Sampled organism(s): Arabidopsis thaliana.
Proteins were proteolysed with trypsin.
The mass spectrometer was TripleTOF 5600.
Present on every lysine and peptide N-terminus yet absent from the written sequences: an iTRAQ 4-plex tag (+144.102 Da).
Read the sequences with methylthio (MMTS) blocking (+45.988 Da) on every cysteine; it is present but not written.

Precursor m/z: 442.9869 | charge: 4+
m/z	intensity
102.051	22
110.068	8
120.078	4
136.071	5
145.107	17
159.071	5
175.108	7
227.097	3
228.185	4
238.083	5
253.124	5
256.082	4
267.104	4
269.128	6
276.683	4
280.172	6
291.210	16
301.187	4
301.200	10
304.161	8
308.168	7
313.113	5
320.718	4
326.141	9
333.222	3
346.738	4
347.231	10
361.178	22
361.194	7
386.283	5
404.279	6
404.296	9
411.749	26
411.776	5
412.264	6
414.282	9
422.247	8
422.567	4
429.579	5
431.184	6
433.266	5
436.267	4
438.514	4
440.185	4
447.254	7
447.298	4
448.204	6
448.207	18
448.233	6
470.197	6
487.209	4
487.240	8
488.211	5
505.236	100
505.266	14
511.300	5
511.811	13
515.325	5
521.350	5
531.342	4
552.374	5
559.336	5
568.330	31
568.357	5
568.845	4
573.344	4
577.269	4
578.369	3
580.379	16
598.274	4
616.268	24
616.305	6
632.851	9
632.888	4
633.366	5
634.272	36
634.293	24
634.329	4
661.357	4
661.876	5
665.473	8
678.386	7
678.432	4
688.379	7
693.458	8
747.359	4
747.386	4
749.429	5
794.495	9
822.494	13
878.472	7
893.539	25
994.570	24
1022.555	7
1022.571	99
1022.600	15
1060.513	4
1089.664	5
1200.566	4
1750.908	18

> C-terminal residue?
Arginine, i.e. R.

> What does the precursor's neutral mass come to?
1767.918 Da, where the mass equals 4 times (m/z − 1.00728).

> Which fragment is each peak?
y2 +ER 304.161, y3 +G 361.178, y4 +S 448.207, y5 +G 505.236, y5^2 253.124, y6 +E 634.272, y7 +I 747.359, b1 +Y 308.168, b2 +K 580.379, b3 +L 693.458, b3^2 347.231, b4 +E 822.494, b4^2 411.749, b5 +A 893.539, b6 +E 1022.571, b7^2 +I 568.330, b8^2 +E 632.851, b9^2 +G 661.357, y4-NH3 431.184, y5-NH3 488.211, y6-H2O 616.268, b7-H2O^2 559.336, a1 280.172, a2 552.374, a4 794.495, a6 994.570, int KLE 515.325, whole tag 145.107

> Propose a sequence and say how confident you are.
YKLEAEIEGSGER - 0.99

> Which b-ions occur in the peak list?
b1, b2, b3, b4, b5, b6, b7, b8 and b9.

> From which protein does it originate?
BAG family molecular chaperone regulator 7 (BAG7, Q9LVA0), residues 143 to 155 (other genes whose proteins hold it: 3).

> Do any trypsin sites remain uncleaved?
After K2; 1 in total.